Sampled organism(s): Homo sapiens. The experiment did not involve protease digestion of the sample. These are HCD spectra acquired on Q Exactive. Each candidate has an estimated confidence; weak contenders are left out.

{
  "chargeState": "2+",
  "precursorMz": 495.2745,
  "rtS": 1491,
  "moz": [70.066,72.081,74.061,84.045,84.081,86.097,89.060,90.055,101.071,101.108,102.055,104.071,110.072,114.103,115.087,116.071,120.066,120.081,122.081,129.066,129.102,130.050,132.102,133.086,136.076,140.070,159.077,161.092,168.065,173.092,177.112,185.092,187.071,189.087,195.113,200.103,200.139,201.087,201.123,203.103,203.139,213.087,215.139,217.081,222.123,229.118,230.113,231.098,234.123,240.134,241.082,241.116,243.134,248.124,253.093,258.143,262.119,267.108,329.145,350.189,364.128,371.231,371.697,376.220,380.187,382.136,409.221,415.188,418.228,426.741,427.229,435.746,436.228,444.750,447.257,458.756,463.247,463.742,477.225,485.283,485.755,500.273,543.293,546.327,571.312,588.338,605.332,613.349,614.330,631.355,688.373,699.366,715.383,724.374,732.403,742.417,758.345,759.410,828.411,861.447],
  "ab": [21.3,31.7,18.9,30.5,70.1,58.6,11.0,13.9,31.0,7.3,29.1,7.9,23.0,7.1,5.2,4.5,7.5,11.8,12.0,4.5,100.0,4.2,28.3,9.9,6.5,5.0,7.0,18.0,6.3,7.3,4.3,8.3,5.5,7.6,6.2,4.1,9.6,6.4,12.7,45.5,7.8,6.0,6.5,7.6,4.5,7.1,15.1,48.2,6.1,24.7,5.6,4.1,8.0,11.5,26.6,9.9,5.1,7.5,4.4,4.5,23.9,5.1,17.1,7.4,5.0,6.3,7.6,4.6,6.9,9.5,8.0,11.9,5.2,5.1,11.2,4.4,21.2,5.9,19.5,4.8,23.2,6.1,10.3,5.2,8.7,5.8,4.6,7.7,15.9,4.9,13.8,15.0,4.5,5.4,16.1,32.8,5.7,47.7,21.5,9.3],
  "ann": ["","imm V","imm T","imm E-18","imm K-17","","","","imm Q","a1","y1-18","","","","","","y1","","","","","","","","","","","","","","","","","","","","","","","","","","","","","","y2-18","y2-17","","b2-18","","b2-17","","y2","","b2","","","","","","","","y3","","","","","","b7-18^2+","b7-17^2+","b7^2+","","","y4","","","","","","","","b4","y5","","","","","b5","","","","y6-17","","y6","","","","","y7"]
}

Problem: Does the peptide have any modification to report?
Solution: Negative.

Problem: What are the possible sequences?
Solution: KEWVAKQT
Probability correct: 0.99

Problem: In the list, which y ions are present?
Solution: y1, y2, y3, y4, y5, y6 and y7.